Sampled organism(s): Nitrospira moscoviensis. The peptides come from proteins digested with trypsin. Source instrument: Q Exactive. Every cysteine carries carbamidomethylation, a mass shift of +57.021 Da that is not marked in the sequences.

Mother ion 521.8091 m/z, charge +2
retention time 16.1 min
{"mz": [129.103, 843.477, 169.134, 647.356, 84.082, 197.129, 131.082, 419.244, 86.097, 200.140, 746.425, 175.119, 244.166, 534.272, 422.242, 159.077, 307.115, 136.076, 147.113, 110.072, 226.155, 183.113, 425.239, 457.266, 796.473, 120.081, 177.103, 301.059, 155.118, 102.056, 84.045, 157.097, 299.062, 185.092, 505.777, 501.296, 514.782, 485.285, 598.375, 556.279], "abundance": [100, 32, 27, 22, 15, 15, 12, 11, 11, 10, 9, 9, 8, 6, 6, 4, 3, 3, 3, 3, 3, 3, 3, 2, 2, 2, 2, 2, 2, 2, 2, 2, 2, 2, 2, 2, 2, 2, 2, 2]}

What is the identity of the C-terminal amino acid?
Residue: arginine (R).

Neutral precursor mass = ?
1041.604 Da, obtained as 2 × (m/z − 1.00728).

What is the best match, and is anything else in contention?
AKPVIDMIR
Match probability: 0.99

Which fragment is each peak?
84.082 (immonium K-NH3), 86.097 (immonium L/I), 175.119 (y1), 183.113 (b2-NH3), 200.140 (b2), 419.244 (y3), 422.242 (y7^2), 425.239 (int. PVID), 534.272 (y4), 556.279 (int. PVIDM), 647.356 (y5), 746.425 (y6), 843.477 (y7)

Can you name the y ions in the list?
y1, y3, y4, y5, y6 and y7.

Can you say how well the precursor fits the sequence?
Since the calculated m/z is 521.8075, the error works out to +3.0 ppm.

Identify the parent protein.
Large ribosomal subunit protein uL22 (rplV, A0A0K2G9U8), residues 18 to 26.

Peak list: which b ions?
b2.